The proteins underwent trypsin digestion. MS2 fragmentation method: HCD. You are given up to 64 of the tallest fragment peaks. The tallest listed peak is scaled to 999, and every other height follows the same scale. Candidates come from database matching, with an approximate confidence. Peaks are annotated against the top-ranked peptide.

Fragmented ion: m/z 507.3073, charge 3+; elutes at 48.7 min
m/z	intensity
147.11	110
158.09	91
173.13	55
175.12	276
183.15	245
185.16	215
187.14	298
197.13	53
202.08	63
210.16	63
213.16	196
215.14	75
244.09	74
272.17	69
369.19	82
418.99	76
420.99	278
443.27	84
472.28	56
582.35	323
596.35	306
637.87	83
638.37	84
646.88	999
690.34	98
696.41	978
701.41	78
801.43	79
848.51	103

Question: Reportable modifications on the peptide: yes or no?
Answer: No.

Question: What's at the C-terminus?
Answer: Arginine (R).

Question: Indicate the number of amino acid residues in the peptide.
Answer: Residues: 13.

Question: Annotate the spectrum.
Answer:
175.12 → y1 +R
272.17 → y2 +P
596.35 → y5 +PIN
582.35 → y10 2+
646.88 → y11 2+ +E
696.41 → y12 2+ +V
158.09 → y1-NH3
369.19 → y3-NH3
848.51 → y7-NH3
637.87 → y11-H2O 2+
638.37 → y11-NH3 2+
210.16 → b2-H2O
244.09 → int(EN)

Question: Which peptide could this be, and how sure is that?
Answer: KVENALIRPINPR
Match probability: 0.99

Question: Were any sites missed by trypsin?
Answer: 1 found, after K1.

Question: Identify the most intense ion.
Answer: m/z 646.88, ion y11 2+, the last 11 residues (ENALIRPINPR), charge 2+.

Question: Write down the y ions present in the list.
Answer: y1, y2, y5, y10, y11 and y12.